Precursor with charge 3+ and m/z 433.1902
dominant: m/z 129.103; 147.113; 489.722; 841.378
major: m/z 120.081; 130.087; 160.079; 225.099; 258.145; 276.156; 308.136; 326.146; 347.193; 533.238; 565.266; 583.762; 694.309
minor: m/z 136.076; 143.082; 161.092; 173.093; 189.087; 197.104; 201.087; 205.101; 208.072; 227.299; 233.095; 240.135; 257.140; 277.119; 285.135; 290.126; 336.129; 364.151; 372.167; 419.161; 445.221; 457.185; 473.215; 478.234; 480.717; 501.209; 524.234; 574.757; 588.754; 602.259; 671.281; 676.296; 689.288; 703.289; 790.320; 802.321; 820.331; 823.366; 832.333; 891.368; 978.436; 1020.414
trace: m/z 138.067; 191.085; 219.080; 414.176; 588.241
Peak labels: 147.113 -> y1 +K | 276.156 -> y2 +E | 347.193 -> y3 +A | 478.234 -> y4 +M | 565.266 -> y5 +S | 694.309 -> y6 +E | 841.378 -> y7 +F | 978.436 -> y8 +H | 489.722 -> y8^2 | 533.238 -> y9^2 +S | 583.762 -> y10^2 +T | 233.095 -> b2 +MT | 457.185 -> b4 +SH | 820.331 -> b7 +FES | 129.103 -> y1-H2O | 130.087 -> y1-NH3 | 258.145 -> y2-H2O | 676.296 -> y6-H2O | 823.366 -> y7-H2O | 480.717 -> y8-H2O^2 | 524.234 -> y9-H2O^2 | 574.757 -> y10-H2O^2 | 802.321 -> b7-H2O | 205.101 -> a2 | 161.092 -> int TS-CO | 173.093 -> int AE-CO | 189.087 -> int TS | 191.085 -> int SM-CO | 197.104 -> int SH-CO | 201.087 -> int AE | 219.080 -> int SM | 225.099 -> int SH | 257.140 -> int HF-CO | 277.119 -> int FE | 285.135 -> int HF | 308.136 -> int TSH-H2O | 326.146 -> int TSH | 364.151 -> int FES | 372.167 -> int SHF | 414.176 -> int HFE | 419.161 -> int ESMA | 473.215 -> int TSHF | 501.209 -> int SHFE | 120.081 -> Imm-F
Interpretation: MTSHFESMAEK
Confidence: almost certain
Alternatives: none found
PTMs: none; Monoisotopic mass: 1296.5479 Da; Precursor mass error: +0.7 ppm; Intensity explained: 83%; Bond coverage: 10 of 10; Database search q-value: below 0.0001; Observed mass: 1296.549 Da; Residues whose order the peaks leave open: none

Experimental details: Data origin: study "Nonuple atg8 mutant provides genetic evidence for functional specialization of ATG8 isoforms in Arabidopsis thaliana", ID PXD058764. Derived from Arabidopsis thaliana. Experimental condition: strain: Col-0; material: seedlings, 7-day-old; extract: streptavidin pull-down of biotinylated proteins, on-bead trypsin digest. Enzyme: trypsin. MS/MS on Orbitrap Exploris 480, fragmentation by HCD.